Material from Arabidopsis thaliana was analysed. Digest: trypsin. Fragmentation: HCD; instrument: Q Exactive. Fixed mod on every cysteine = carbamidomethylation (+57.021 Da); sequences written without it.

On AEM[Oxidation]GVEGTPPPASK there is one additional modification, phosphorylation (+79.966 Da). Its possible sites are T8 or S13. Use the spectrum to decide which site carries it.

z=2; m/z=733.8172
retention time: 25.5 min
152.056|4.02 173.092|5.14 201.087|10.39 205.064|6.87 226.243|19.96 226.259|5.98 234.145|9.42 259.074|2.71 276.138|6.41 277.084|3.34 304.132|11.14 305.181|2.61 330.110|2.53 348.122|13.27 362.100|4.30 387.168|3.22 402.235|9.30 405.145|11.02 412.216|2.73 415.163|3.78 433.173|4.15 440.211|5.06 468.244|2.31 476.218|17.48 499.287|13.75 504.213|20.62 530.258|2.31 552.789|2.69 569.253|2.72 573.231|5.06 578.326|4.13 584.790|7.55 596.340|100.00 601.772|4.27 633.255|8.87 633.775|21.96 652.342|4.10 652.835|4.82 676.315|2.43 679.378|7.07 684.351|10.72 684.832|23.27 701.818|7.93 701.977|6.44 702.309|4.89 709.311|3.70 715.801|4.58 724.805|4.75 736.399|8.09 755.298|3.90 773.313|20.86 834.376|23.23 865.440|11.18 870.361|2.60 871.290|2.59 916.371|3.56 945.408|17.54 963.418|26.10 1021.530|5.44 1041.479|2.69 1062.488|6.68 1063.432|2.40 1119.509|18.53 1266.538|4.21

It is on T8, making the peptide AEM[Oxidation]GVEGT[Phospho]PPPASK. Ion evidence (y2 at 234.145, y5 at 499.287 and y6 at 596.340) fits T8, not S13.

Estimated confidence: 0.99
Peak identities: 234.145 -> y2; 305.181 -> y3; 402.235 -> y4; 499.287 -> y5; 596.340 -> y6; 834.376 -> y8; 963.418 -> y9; 1062.488 -> y10; 1119.509 -> y11; 1266.538 -> y12; 633.775 -> y12++; 201.087 -> b2; 348.122 -> b3; 405.145 -> b4; 504.213 -> b5; 633.255 -> b6; 871.290 -> b8; 578.326 -> y6-H2O; 679.378 -> y7-H3PO4; 736.399 -> y8-H3PO4; 865.440 -> y9-H3PO4; 945.408 -> y9-H2O; 1021.530 -> y11-H3PO4; 584.790 -> y12-H3PO4++; 601.772 -> y12-CH4SO++; 330.110 -> b3-H2O; 440.211 -> b5-CH4SO; 569.253 -> b6-CH4SO; 773.313 -> b8-H3PO4; 870.361 -> b9-H3PO4; 173.092 -> a2; 476.218 -> a5; 684.832 -> precursor-H3PO4++; 701.818 -> precursor-CH4SO++; 724.805 -> precursor-H2O++; 205.064 -> internal M[Oxidation]G; 259.074 -> internal EM[Oxidation]-H2O; 277.084 -> internal EM[Oxidation]; 304.132 -> internal M[Oxidation]GV; 433.173 -> internal EM[Oxidation]GV